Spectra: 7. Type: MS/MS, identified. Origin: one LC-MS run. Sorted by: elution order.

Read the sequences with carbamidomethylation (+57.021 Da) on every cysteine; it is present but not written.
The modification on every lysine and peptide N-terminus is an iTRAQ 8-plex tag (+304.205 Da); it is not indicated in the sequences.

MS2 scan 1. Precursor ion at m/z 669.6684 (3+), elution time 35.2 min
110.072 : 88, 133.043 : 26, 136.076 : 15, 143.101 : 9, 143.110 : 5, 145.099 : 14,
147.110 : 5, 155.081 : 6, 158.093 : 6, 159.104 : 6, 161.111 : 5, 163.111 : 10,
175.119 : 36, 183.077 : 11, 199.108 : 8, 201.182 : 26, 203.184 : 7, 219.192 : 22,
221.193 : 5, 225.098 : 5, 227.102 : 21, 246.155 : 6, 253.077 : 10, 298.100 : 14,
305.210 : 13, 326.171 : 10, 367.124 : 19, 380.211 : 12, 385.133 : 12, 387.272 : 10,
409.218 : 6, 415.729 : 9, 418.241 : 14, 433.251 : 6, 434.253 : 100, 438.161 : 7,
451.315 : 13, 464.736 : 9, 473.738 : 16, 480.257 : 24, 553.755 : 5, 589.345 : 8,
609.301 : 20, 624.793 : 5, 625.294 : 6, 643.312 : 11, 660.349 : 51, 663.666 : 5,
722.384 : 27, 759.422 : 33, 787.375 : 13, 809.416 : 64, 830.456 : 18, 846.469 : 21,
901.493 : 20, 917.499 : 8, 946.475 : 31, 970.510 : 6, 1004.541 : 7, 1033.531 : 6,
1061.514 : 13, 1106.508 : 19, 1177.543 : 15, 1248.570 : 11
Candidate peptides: {"EPEVAACHSLEAYAR": "99%"}
Peaks accounted for:
110.072 : 88 imm. H, 133.043 : 26 imm. C(cam), 136.076 : 15 imm. Y, 143.101 : 9 unassigned, 143.110 : 5 unassigned, 145.099 : 14 unassigned,
147.110 : 5 unassigned, 155.081 : 6 unassigned, 158.093 : 6 y1-NH3, 159.104 : 6 unassigned, 161.111 : 5 unassigned, 163.111 : 10 unassigned,
175.119 : 36 y1, 183.077 : 11 unassigned, 199.108 : 8 PE-CO internal, 201.182 : 26 unassigned, 203.184 : 7 unassigned, 219.192 : 22 unassigned,
221.193 : 5 unassigned, 225.098 : 5 HS internal, 227.102 : 21 PE internal, 246.155 : 6 y2, 253.077 : 10 unassigned, 298.100 : 14 unassigned,
305.210 : 13 unassigned, 326.171 : 10 PEV internal, 367.124 : 19 unassigned, 380.211 : 12 unassigned, 385.133 : 12 unassigned, 387.272 : 10 unassigned,
409.218 : 6 y3, 415.729 : 9 unassigned, 418.241 : 14 unassigned, 433.251 : 6 unassigned, 434.253 : 100 b1, 438.161 : 7 unassigned,
451.315 : 13 unassigned, 464.736 : 9 y8-H2O²⁺, 473.738 : 16 y8²⁺, 480.257 : 24 y4, 553.755 : 5 y9²⁺, 589.345 : 8 unassigned,
609.301 : 20 y5, 624.793 : 5 y11²⁺, 625.294 : 6 y11²⁺ iso1, 643.312 : 11 b9²⁺, 660.349 : 51 b3, 663.666 : 5 p-H2O³⁺,
722.384 : 27 y6, 759.422 : 33 b4, 787.375 : 13 y14²⁺, 809.416 : 64 y7, 830.456 : 18 b5, 846.469 : 21 unassigned,
901.493 : 20 b6, 917.499 : 8 unassigned, 946.475 : 31 y8, 970.510 : 6 unassigned, 1004.541 : 7 unassigned, 1033.531 : 6 a7,
1061.514 : 13 b7, 1106.508 : 19 y9, 1177.543 : 15 y10, 1248.570 : 11 y11

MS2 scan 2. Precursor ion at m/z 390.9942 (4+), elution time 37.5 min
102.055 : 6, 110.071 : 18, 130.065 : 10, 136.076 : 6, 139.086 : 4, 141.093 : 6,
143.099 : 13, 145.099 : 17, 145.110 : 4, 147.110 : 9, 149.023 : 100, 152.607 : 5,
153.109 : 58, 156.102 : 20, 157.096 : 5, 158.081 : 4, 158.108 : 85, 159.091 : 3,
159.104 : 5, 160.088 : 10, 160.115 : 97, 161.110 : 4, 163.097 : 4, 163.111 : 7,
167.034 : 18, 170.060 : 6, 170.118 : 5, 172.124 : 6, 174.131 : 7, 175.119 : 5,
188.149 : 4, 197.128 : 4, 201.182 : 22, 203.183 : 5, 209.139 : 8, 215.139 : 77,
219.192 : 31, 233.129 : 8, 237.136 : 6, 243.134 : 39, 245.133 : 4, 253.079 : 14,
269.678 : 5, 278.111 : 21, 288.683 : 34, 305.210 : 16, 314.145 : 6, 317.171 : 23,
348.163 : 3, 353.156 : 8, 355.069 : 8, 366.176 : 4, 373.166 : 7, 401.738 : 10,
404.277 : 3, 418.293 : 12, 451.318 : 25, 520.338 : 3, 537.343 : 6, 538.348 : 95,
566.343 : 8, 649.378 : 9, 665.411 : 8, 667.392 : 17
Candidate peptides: {"ILEVHVDK": "90%"}
Peaks accounted for:
102.055 : 6 imm. E, 110.071 : 18 imm. H, 130.065 : 10 unassigned, 136.076 : 6 unassigned, 139.086 : 4 unassigned, 141.093 : 6 unassigned,
143.099 : 13 unassigned, 145.099 : 17 unassigned, 145.110 : 4 unassigned, 147.110 : 9 unassigned, 149.023 : 100 unassigned, 152.607 : 5 unassigned,
153.109 : 58 unassigned, 156.102 : 20 unassigned, 157.096 : 5 unassigned, 158.081 : 4 unassigned, 158.108 : 85 unassigned, 159.091 : 3 unassigned,
159.104 : 5 unassigned, 160.088 : 10 unassigned, 160.115 : 97 unassigned, 161.110 : 4 unassigned, 163.097 : 4 unassigned, 163.111 : 7 unassigned,
167.034 : 18 unassigned, 170.060 : 6 unassigned, 170.118 : 5 unassigned, 172.124 : 6 unassigned, 174.131 : 7 unassigned, 175.119 : 5 unassigned,
188.149 : 4 unassigned, 197.128 : 4 unassigned, 201.182 : 22 unassigned, 203.183 : 5 unassigned, 209.139 : 8 unassigned, 215.139 : 77 unassigned,
219.192 : 31 unassigned, 233.129 : 8 unassigned, 237.136 : 6 unassigned, 243.134 : 39 unassigned, 245.133 : 4 unassigned, 253.079 : 14 unassigned,
269.678 : 5 unassigned, 278.111 : 21 unassigned, 288.683 : 34 unassigned, 305.210 : 16 whole tag, 314.145 : 6 unassigned, 317.171 : 23 unassigned,
348.163 : 3 unassigned, 353.156 : 8 unassigned, 355.069 : 8 unassigned, 366.176 : 4 unassigned, 373.166 : 7 unassigned, 401.738 : 10 y4²⁺,
404.277 : 3 unassigned, 418.293 : 12 b1, 451.318 : 25 y1, 520.338 : 3 unassigned, 537.343 : 6 unassigned, 538.348 : 95 unassigned,
566.343 : 8 y2, 649.378 : 9 unassigned, 665.411 : 8 y3, 667.392 : 17 unassigned

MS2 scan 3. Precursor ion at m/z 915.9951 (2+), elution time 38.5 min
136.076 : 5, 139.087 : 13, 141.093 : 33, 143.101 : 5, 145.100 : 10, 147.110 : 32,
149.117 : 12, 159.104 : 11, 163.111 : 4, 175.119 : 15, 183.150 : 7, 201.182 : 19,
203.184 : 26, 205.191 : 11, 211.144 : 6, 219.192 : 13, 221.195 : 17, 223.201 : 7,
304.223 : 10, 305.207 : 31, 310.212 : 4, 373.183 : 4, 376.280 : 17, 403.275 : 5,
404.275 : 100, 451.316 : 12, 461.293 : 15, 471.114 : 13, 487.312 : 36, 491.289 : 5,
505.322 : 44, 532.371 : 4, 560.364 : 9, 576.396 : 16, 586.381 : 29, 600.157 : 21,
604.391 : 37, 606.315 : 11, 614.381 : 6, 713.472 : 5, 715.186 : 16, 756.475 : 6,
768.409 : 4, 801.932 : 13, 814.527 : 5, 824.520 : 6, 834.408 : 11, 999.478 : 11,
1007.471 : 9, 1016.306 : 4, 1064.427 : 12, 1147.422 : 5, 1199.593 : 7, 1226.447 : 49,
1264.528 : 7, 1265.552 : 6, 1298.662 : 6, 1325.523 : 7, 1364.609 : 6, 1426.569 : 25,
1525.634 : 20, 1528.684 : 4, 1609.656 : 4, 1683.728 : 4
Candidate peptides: {"WDTGENPIYK": "90%"}
Peaks accounted for:
136.076 : 5 imm. Y, 139.087 : 13 unassigned, 141.093 : 33 unassigned, 143.101 : 5 unassigned, 145.100 : 10 unassigned, 147.110 : 32 unassigned,
149.117 : 12 unassigned, 159.104 : 11 unassigned, 163.111 : 4 unassigned, 175.119 : 15 unassigned, 183.150 : 7 unassigned, 201.182 : 19 unassigned,
203.184 : 26 unassigned, 205.191 : 11 unassigned, 211.144 : 6 unassigned, 219.192 : 13 unassigned, 221.195 : 17 unassigned, 223.201 : 7 unassigned,
304.223 : 10 unassigned, 305.207 : 31 unassigned, 310.212 : 4 unassigned, 373.183 : 4 unassigned, 376.280 : 17 unassigned, 403.275 : 5 unassigned,
404.275 : 100 unassigned, 451.316 : 12 y1, 461.293 : 15 unassigned, 471.114 : 13 unassigned, 487.312 : 36 unassigned, 491.289 : 5 b1,
505.322 : 44 unassigned, 532.371 : 4 unassigned, 560.364 : 9 unassigned, 576.396 : 16 unassigned, 586.381 : 29 unassigned, 600.157 : 21 unassigned,
604.391 : 37 unassigned, 606.315 : 11 b2, 614.381 : 6 y2, 713.472 : 5 unassigned, 715.186 : 16 unassigned, 756.475 : 6 unassigned,
768.409 : 4 unassigned, 801.932 : 13 unassigned, 814.527 : 5 unassigned, 824.520 : 6 y4, 834.408 : 11 unassigned, 999.478 : 11 unassigned,
1007.471 : 9 b6, 1016.306 : 4 unassigned, 1064.427 : 12 unassigned, 1147.422 : 5 unassigned, 1199.593 : 7 b8-H2O, 1226.447 : 49 unassigned,
1264.528 : 7 unassigned, 1265.552 : 6 unassigned, 1298.662 : 6 unassigned, 1325.523 : 7 unassigned, 1364.609 : 6 unassigned, 1426.569 : 25 unassigned,
1525.634 : 20 unassigned, 1528.684 : 4 unassigned, 1609.656 : 4 unassigned, 1683.728 : 4 unassigned

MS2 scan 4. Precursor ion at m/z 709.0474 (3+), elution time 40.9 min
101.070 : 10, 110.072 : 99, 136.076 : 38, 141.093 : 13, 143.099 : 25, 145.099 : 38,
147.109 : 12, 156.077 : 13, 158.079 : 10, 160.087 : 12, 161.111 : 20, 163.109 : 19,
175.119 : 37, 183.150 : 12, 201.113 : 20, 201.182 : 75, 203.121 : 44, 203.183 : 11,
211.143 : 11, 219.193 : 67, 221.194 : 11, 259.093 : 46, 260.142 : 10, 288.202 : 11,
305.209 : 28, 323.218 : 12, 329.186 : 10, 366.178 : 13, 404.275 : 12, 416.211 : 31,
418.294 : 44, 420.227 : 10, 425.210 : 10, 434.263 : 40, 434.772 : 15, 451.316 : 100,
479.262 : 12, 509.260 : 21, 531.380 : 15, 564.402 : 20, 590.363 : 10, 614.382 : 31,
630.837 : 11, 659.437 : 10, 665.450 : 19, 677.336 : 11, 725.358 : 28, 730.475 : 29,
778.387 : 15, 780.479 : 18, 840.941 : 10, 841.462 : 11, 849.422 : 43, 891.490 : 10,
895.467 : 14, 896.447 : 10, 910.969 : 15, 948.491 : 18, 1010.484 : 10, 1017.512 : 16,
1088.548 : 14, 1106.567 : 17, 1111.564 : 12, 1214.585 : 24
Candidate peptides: {"LLAGAHFMDNHYK": "90%"}
Peaks accounted for:
101.070 : 10 unassigned, 110.072 : 99 imm. H, 136.076 : 38 imm. Y, 141.093 : 13 unassigned, 143.099 : 25 unassigned, 145.099 : 38 unassigned,
147.109 : 12 unassigned, 156.077 : 13 unassigned, 158.079 : 10 unassigned, 160.087 : 12 unassigned, 161.111 : 20 unassigned, 163.109 : 19 unassigned,
175.119 : 37 unassigned, 183.150 : 12 unassigned, 201.113 : 20 unassigned, 201.182 : 75 unassigned, 203.121 : 44 unassigned, 203.183 : 11 unassigned,
211.143 : 11 unassigned, 219.193 : 67 unassigned, 221.194 : 11 unassigned, 259.093 : 46 unassigned, 260.142 : 10 unassigned, 288.202 : 11 unassigned,
305.209 : 28 whole tag, 323.218 : 12 unassigned, 329.186 : 10 unassigned, 366.178 : 13 unassigned, 404.275 : 12 unassigned, 416.211 : 31 unassigned,
418.294 : 44 b1, 420.227 : 10 unassigned, 425.210 : 10 unassigned, 434.263 : 40 unassigned, 434.772 : 15 unassigned, 451.316 : 100 y1,
479.262 : 12 unassigned, 509.260 : 21 unassigned, 531.380 : 15 b2, 564.402 : 20 unassigned, 590.363 : 10 unassigned, 614.382 : 31 y2,
630.837 : 11 b9²⁺, 659.437 : 10 b4, 665.450 : 19 unassigned, 677.336 : 11 unassigned, 725.358 : 28 unassigned, 730.475 : 29 b5,
778.387 : 15 unassigned, 780.479 : 18 unassigned, 840.941 : 10 unassigned, 841.462 : 11 unassigned, 849.422 : 43 unassigned, 891.490 : 10 unassigned,
895.467 : 14 unassigned, 896.447 : 10 unassigned, 910.969 : 15 unassigned, 948.491 : 18 unassigned, 1010.484 : 10 unassigned, 1017.512 : 16 unassigned,
1088.548 : 14 unassigned, 1106.567 : 17 unassigned, 1111.564 : 12 unassigned, 1214.585 : 24 unassigned

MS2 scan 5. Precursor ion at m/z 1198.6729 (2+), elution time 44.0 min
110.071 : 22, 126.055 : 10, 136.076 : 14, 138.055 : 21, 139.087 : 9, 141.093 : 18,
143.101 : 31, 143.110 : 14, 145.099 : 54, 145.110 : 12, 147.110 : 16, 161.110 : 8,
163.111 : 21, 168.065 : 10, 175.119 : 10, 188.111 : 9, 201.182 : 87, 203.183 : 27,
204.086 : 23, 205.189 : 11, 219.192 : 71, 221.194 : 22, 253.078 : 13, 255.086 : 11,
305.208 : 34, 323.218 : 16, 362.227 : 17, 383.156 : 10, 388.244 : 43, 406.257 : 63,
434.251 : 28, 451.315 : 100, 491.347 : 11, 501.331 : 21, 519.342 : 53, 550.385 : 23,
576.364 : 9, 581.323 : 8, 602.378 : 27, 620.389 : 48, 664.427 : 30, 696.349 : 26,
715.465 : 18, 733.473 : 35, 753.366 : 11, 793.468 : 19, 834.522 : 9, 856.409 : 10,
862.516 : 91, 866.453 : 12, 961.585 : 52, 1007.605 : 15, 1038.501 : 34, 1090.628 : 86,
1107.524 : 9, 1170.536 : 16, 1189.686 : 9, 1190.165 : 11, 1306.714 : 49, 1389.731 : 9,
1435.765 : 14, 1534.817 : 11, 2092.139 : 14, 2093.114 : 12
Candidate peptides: {"TITLEVEPSDTIENVK": "99%"}
Peaks accounted for:
110.071 : 22 unassigned, 126.055 : 10 unassigned, 136.076 : 14 unassigned, 138.055 : 21 unassigned, 139.087 : 9 unassigned, 141.093 : 18 unassigned,
143.101 : 31 unassigned, 143.110 : 14 unassigned, 145.099 : 54 unassigned, 145.110 : 12 unassigned, 147.110 : 16 unassigned, 161.110 : 8 unassigned,
163.111 : 21 unassigned, 168.065 : 10 unassigned, 175.119 : 10 unassigned, 188.111 : 9 unassigned, 201.182 : 87 unassigned, 203.183 : 27 unassigned,
204.086 : 23 unassigned, 205.189 : 11 unassigned, 219.192 : 71 unassigned, 221.194 : 22 unassigned, 253.078 : 13 unassigned, 255.086 : 11 unassigned,
305.208 : 34 unassigned, 323.218 : 16 unassigned, 362.227 : 17 unassigned, 383.156 : 10 unassigned, 388.244 : 43 unassigned, 406.257 : 63 b1,
434.251 : 28 unassigned, 451.315 : 100 y1, 491.347 : 11 a2, 501.331 : 21 b2-H2O, 519.342 : 53 b2, 550.385 : 23 y2,
576.364 : 9 unassigned, 581.323 : 8 unassigned, 602.378 : 27 b3-H2O, 620.389 : 48 b3, 664.427 : 30 y3, 696.349 : 26 unassigned,
715.465 : 18 b4-H2O, 733.473 : 35 b4, 753.366 : 11 unassigned, 793.468 : 19 y4, 834.522 : 9 a5, 856.409 : 10 unassigned,
862.516 : 91 b5, 866.453 : 12 unassigned, 961.585 : 52 b6, 1007.605 : 15 y6, 1038.501 : 34 unassigned, 1090.628 : 86 b7,
1107.524 : 9 unassigned, 1170.536 : 16 unassigned, 1189.686 : 9 unassigned, 1190.165 : 11 p-NH3²⁺, 1306.714 : 49 y9, 1389.731 : 9 b10,
1435.765 : 14 y10, 1534.817 : 11 y11, 2092.139 : 14 unassigned, 2093.114 : 12 unassigned

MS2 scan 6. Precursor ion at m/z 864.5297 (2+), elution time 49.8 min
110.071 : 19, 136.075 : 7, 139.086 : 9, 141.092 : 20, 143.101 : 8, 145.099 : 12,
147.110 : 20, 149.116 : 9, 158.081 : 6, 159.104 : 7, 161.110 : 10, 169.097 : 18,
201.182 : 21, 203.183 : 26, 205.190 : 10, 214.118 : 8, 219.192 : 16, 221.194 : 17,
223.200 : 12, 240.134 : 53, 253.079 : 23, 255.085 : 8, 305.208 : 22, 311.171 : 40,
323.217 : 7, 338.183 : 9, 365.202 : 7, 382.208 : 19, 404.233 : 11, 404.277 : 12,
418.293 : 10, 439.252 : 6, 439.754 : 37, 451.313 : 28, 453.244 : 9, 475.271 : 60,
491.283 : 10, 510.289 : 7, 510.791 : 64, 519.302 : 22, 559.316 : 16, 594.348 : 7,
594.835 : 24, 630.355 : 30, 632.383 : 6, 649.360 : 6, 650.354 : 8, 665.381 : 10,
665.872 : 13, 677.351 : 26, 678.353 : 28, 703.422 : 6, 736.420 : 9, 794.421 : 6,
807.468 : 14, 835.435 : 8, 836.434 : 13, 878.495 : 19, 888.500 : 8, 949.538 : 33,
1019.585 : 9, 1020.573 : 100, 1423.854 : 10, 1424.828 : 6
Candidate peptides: {"VDLAQGLLYK": "90%"}
Peaks accounted for:
110.071 : 19 unassigned, 136.075 : 7 imm. Y, 139.086 : 9 unassigned, 141.092 : 20 unassigned, 143.101 : 8 unassigned, 145.099 : 12 unassigned,
147.110 : 20 unassigned, 149.116 : 9 unassigned, 158.081 : 6 unassigned, 159.104 : 7 unassigned, 161.110 : 10 unassigned, 169.097 : 18 unassigned,
201.182 : 21 unassigned, 203.183 : 26 unassigned, 205.190 : 10 unassigned, 214.118 : 8 unassigned, 219.192 : 16 unassigned, 221.194 : 17 unassigned,
223.200 : 12 unassigned, 240.134 : 53 unassigned, 253.079 : 23 unassigned, 255.085 : 8 unassigned, 305.208 : 22 whole tag, 311.171 : 40 unassigned,
323.217 : 7 unassigned, 338.183 : 9 unassigned, 365.202 : 7 unassigned, 382.208 : 19 unassigned, 404.233 : 11 unassigned, 404.277 : 12 b1,
418.293 : 10 unassigned, 439.252 : 6 unassigned, 439.754 : 37 unassigned, 451.313 : 28 y1, 453.244 : 9 unassigned, 475.271 : 60 unassigned,
491.283 : 10 unassigned, 510.289 : 7 unassigned, 510.791 : 64 unassigned, 519.302 : 22 b2, 559.316 : 16 unassigned, 594.348 : 7 unassigned,
594.835 : 24 unassigned, 630.355 : 30 unassigned, 632.383 : 6 b3, 649.360 : 6 unassigned, 650.354 : 8 unassigned, 665.381 : 10 unassigned,
665.872 : 13 unassigned, 677.351 : 26 unassigned, 678.353 : 28 unassigned, 703.422 : 6 b4, 736.420 : 9 unassigned, 794.421 : 6 unassigned,
807.468 : 14 unassigned, 835.435 : 8 unassigned, 836.434 : 13 unassigned, 878.495 : 19 unassigned, 888.500 : 8 b6, 949.538 : 33 unassigned,
1019.585 : 9 unassigned, 1020.573 : 100 unassigned, 1423.854 : 10 unassigned, 1424.828 : 6 unassigned

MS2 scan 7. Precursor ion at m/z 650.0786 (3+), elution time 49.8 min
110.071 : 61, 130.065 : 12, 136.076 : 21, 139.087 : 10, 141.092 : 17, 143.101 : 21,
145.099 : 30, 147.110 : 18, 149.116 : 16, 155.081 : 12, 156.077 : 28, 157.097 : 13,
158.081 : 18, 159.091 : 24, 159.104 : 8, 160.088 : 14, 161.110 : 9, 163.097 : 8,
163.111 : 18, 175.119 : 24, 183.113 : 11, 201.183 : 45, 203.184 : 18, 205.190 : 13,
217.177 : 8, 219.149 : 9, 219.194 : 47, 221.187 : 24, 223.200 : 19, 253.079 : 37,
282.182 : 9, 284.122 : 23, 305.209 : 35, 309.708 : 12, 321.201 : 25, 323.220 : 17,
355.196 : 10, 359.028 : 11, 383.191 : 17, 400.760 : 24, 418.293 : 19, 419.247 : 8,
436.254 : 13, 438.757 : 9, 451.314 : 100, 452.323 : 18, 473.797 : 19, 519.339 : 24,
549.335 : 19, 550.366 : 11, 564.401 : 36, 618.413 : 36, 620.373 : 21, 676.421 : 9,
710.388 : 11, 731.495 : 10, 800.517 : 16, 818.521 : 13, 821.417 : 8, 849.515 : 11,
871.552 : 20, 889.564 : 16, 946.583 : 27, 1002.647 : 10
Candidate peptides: {"TIVISAIPGEVIK": "99%"}
Peaks accounted for:
110.071 : 61 unassigned, 130.065 : 12 unassigned, 136.076 : 21 unassigned, 139.087 : 10 unassigned, 141.092 : 17 unassigned, 143.101 : 21 unassigned,
145.099 : 30 unassigned, 147.110 : 18 unassigned, 149.116 : 16 unassigned, 155.081 : 12 unassigned, 156.077 : 28 unassigned, 157.097 : 13 unassigned,
158.081 : 18 unassigned, 159.091 : 24 unassigned, 159.104 : 8 unassigned, 160.088 : 14 unassigned, 161.110 : 9 unassigned, 163.097 : 8 unassigned,
163.111 : 18 unassigned, 175.119 : 24 unassigned, 183.113 : 11 unassigned, 201.183 : 45 unassigned, 203.184 : 18 unassigned, 205.190 : 13 unassigned,
217.177 : 8 unassigned, 219.149 : 9 unassigned, 219.194 : 47 unassigned, 221.187 : 24 unassigned, 223.200 : 19 unassigned, 253.079 : 37 unassigned,
282.182 : 9 AIP internal, 284.122 : 23 PGE internal, 305.209 : 35 unassigned, 309.708 : 12 unassigned, 321.201 : 25 unassigned, 323.220 : 17 unassigned,
355.196 : 10 unassigned, 359.028 : 11 unassigned, 383.191 : 17 PGEV internal, 400.760 : 24 unassigned, 418.293 : 19 unassigned, 419.247 : 8 unassigned,
436.254 : 13 unassigned, 438.757 : 9 unassigned, 451.314 : 100 y1, 452.323 : 18 unassigned, 473.797 : 19 y6²⁺, 519.339 : 24 b2,
549.335 : 19 unassigned, 550.366 : 11 unassigned, 564.401 : 36 y2, 618.413 : 36 b3, 620.373 : 21 unassigned, 676.421 : 9 unassigned,
710.388 : 11 unassigned, 731.495 : 10 b4, 800.517 : 16 b5-H2O, 818.521 : 13 b5, 821.417 : 8 unassigned, 849.515 : 11 unassigned,
871.552 : 20 b6-H2O, 889.564 : 16 b6, 946.583 : 27 y6, 1002.647 : 10 b7

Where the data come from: Sample organism: Penaeus vannamei. Cleavage enzyme: trypsin. MS instrument: Q Exactive HF.